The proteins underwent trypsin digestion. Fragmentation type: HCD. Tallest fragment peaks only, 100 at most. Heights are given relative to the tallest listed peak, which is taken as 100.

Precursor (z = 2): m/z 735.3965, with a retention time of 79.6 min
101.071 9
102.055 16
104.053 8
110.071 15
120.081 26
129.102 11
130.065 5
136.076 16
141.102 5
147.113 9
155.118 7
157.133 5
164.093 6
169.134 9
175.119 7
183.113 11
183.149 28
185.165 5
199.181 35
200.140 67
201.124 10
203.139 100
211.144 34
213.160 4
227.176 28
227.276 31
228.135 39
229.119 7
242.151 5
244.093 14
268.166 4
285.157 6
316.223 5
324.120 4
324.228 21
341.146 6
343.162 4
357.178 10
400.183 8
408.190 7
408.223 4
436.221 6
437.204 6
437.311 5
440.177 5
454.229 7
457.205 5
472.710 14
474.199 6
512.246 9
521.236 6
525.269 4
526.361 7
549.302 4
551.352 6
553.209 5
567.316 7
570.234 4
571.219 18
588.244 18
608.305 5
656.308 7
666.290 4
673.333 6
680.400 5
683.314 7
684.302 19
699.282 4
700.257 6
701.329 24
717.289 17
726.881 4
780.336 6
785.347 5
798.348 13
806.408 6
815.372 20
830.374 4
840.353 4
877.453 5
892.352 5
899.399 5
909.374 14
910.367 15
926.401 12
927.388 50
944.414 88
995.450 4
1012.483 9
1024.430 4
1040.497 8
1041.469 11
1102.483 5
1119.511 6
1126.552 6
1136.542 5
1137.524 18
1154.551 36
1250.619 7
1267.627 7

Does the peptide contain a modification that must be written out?
No, there is none to report.

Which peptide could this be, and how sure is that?
  NLGDGMLNEPLLLA (90%)

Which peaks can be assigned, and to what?
102.055 is immonium E, 104.053 is immonium M, 183.149 is internal PL-CO, 199.181 is internal LL-CO, 200.140 is a2, 203.139 is y2, 211.144 is internal PL, 227.176 is internal LL, 228.135 is b2, 244.093 is internal NE, 285.157 is b3, 316.223 is y3, 324.228 is internal PLL, 341.146 is internal NEP, 343.162 is internal LGDG, 357.178 is internal LNE, 400.183 is b4, 437.311 is internal PLLL, 440.177 is b5-NH3, 454.229 is internal LNEP, 457.205 is b5, 526.361 is y5, 570.234 is b6-H2O, 571.219 is b6-NH3, 588.244 is b6, 673.333 is a7, 683.314 is b7-H2O, 684.302 is b7-NH3, 701.329 is b7, 726.881 is precursor-NH3^2, 798.348 is b8-NH3, 815.372 is b8, 926.401 is b9-H2O, 927.388 is b9-NH3, 944.414 is b9, 1041.469 is b10, 1126.552 is a11, 1136.542 is b11-H2O, 1137.524 is b11-NH3, 1154.551 is b11, 1250.619 is b12-NH3, 1267.627 is b12

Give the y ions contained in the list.
y2, y3 and y5.

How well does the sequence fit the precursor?
The computed m/z is 735.3871; the error is therefore +12.8 ppm.

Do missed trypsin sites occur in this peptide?
None were missed.

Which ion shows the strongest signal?
You are looking at y2 at m/z 203.139, which corresponds to the last 2 residues (LA), charge 1+.